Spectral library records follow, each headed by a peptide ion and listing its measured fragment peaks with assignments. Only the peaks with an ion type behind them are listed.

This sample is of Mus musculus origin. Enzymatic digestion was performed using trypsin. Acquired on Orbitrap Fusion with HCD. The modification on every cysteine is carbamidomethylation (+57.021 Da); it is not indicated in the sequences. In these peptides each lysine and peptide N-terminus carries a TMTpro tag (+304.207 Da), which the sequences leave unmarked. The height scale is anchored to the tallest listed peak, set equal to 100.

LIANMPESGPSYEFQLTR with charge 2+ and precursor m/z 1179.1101
120.081 (6) "immonium F"; 175.119 (19) "y1+"; 305.216 (31) "tag ion"
390.305 (52) "a1+"; 418.301 (100) "b1+"; 477.200 (10) "internal-PSYE"
531.385 (55) "b2+"; 602.424 (28) "b3+"; 664.381 (17) "y5+"
716.465 (66) "b4+"; 819.512 (15) "a5+"; 847.507 (27) "b5+"
1284.623 (24) "y11+"; 1510.716 (37) "y13+"; 1511.729 (43) "y13+ iso1"
1826.833 (16) "y16+"
Estimated confidence: 0.99

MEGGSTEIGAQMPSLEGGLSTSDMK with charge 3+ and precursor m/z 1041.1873
101.071 (9) "immonium Q"; 167.082 (9) "internal-PS-H2O"; 185.092 (13) "internal-PS"
200.103 (5) "internal-AQ"; 257.125 (7) "internal-GAQ"; 280.166 (11) "internal-PSL-H2O"
298.176 (7) "internal-PSL"; 305.216 (10) "tag ion"; 370.209 (6) "internal-IGAQ"
427.220 (14) "internal-PSLE"; 436.257 (12) "b1+"; 451.321 (35) "y1+"
565.300 (15) "b2+"; 582.363 (32) "y2+"; 679.341 (24) "b4+"
697.389 (19) "y3+"; 748.362 (7) "b5-H2O+"; 766.375 (21) "b5+"
784.421 (23) "y4+"; 813.427 (8) "y13++"; 849.413 (12) "b6-H2O+"
867.422 (25) "b6+"; 885.469 (26) "y5+"; 968.476 (14) "a7+"
972.501 (49) "y6+"; 978.457 (10) "b7-H2O+"; 996.465 (100) "b7+"
1085.582 (9) "y7+"; 1109.551 (40) "b8+"; 1142.614 (7) "y8+"
1166.571 (19) "b9+"; 1199.629 (27) "y9+"; 1237.607 (29) "b10+"
1328.665 (15) "y10+"; 1365.668 (30) "b11+"; 1468.713 (5) "a12+"
1496.708 (16) "b12+"; 1625.837 (24) "y13+"
Estimated confidence: 0.99